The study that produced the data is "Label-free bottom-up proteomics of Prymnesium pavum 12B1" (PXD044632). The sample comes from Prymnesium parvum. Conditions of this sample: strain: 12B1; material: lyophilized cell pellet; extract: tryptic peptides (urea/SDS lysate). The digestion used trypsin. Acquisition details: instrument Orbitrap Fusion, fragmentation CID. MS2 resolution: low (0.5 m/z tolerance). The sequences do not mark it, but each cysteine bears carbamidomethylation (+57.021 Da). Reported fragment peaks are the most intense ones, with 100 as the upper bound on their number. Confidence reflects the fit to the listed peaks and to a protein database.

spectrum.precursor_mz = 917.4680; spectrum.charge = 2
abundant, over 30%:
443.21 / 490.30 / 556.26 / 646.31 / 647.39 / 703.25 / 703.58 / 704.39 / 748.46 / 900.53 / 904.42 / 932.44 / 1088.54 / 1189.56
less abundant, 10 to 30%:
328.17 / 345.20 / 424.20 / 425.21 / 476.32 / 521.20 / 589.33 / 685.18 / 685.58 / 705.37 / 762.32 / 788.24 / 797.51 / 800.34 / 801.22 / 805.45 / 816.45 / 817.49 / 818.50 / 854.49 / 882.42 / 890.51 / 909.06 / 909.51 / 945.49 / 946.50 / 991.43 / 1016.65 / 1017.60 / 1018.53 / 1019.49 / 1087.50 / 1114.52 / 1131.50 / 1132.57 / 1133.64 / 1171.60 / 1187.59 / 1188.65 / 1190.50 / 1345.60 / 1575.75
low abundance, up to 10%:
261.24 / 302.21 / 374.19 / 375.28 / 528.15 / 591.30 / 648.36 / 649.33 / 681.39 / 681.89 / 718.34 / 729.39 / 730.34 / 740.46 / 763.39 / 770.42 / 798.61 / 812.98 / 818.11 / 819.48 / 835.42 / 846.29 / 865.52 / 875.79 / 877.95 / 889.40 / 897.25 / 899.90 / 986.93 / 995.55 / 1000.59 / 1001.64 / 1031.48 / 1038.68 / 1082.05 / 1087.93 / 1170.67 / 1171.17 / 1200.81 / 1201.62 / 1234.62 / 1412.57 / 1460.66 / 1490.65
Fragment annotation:
375.28: y3
490.30: y4
589.33: y5
646.31: y6
703.25: y7
816.45: y8
945.49: y9
1016.65: y10
1087.50: y11
1200.81: y12
345.20: b4
889.40: b10
1131.50: b12
1188.65: b13
729.39: b8-H2O
800.34: b9-H2O
1000.59: b11-H2O
1170.67: b13-H2O
1132.57: b12 isotope
Interpretation: TAATSAMLAAELGGVDSLR
Confidence: confident
Also possible: none in contention
Modified residues: none; Molecular formula: C76H132N22O28S; Share of listed intensity explained: 19%; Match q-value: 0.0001; From protein: glycerol kinase (AB1Y20_011420, A0AB34IQ28); Organism: Prymnesium parvum; Neutral mass: 1832.921 Da